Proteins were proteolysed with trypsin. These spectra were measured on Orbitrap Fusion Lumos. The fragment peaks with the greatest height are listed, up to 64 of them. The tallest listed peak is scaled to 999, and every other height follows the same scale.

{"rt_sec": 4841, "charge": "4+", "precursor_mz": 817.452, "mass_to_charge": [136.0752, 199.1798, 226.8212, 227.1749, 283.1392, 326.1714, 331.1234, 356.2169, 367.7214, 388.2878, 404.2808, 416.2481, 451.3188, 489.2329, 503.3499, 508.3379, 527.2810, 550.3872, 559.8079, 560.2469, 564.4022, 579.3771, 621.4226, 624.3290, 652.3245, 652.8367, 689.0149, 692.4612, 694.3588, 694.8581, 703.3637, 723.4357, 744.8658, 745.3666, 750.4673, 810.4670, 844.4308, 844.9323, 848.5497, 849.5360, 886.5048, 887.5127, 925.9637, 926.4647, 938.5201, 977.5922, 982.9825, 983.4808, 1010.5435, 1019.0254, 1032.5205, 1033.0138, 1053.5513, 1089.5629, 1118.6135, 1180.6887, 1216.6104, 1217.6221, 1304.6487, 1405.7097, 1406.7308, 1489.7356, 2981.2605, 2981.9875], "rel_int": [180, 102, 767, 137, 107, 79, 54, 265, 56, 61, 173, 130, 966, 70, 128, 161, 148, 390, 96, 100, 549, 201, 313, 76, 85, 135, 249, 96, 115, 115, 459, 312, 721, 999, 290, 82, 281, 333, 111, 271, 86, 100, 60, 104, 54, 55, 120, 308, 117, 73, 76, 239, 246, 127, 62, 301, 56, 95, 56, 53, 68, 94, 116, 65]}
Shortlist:
#1 (tmtpro)-RGSVAIDDEGTPGQYNVLIENGILK(tmtpro) (prob. 99%)
Mods: a TMTpro tag on the N-terminus and a TMTpro tag on K25; Elemental formula: C131[13C]14H238N34[15N]4O46; Calculated mass: 3265.7804 Da; Explained intensity: 35%; Bonds covered: 12 of 24; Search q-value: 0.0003; Observed mass: 3265.779 Da
Assignments:
- y1, 451.3188
- y2, 564.4022
- y5, 848.5497
- y6, 977.5922
- b8, 1118.6135
- b8++, 559.8079
- b9++, 624.3290
- b10++, 652.8367
- b11, 1405.7097
- b11++, 703.3637
- b14++, 844.4308
- b15++, 925.9637
- b16++, 982.9825
- b17++, 1032.5205
- b11-H2O++, 694.3588
- int. PGQ, 283.1392
- int. LIE, 356.2169
- int. PGQYN, 560.2469
- imm(Y), 136.0752
- b11-H2O++ iso1, 694.8581
- b14++ iso1, 844.9323
- b15++ iso1, 926.4647